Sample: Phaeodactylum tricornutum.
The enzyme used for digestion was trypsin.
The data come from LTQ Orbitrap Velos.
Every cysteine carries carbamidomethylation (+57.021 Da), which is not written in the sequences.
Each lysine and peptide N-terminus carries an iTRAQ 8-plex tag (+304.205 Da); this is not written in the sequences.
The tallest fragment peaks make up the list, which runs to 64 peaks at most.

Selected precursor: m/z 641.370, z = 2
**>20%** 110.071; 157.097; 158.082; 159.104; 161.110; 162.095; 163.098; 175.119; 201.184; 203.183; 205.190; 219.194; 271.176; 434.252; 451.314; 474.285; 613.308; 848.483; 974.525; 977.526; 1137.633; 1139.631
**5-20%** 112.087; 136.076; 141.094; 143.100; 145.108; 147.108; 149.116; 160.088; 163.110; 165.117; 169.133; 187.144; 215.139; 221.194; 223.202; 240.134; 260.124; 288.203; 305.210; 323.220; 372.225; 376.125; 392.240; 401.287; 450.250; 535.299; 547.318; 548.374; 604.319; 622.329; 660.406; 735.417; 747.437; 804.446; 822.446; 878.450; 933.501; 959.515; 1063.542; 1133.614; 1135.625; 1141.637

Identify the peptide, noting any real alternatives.
ETSISATLR
ID confidence: 99%

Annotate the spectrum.
112.087 (imm R-NH3), 175.119 (y1), 260.124 (internal SAT), 271.176 (y2-NH3), 288.203 (y2), 305.210 (whole tag), 372.225 (y3-NH3), 434.252 (b1), 535.299 (b2), 547.318 (y5), 604.319 (b3-H2O), 622.329 (b3), 660.406 (y6), 735.417 (b4), 747.437 (y7), 804.446 (b5-H2O), 822.446 (b5), 848.483 (y8)

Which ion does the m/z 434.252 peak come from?
The peak at m/z 434.252 belongs to b1, i.e. the first residue (E), charge 1+.

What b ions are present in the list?
b1, b2, b3, b4 and b5.